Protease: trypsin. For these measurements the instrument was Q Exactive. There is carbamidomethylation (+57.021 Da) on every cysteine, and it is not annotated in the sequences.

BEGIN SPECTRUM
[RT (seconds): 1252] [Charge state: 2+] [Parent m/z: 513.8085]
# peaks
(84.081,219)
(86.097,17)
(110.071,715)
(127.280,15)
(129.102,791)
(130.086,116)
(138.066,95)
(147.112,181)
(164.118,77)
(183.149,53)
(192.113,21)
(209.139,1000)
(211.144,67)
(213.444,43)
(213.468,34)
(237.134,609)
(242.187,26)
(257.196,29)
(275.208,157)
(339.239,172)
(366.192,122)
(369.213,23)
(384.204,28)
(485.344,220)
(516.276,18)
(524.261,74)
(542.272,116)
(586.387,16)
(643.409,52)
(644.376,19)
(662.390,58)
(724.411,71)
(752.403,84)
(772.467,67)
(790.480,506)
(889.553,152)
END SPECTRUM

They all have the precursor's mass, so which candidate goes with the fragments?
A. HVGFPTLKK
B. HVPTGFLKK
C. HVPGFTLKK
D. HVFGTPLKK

Best fit: D
Matched b and y fragment ions: 7 for A, 6 for B, 6 for C and 11 for D.

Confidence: near certain, 99%
Fragment annotation:
147.112 y1+
275.208 y2+
485.344 y4+
586.387 y5+
643.409 y6+
790.480 y7+
889.553 y8+
237.134 b2+
384.204 b3+
542.272 b5+
752.403 b7+
129.102 y1-H2O+
130.086 y1-NH3+
257.196 y2-H2O+
772.467 y7-H2O+
366.192 b3-H2O+
524.261 b5-H2O+
209.139 a2+
724.411 a7+
183.149 internal PL-CO
211.144 internal PL
242.187 internal LK
339.239 internal PLK
369.213 internal GTPL
84.081 K-NH3 immonium
86.097 L/I immonium
110.071 H immonium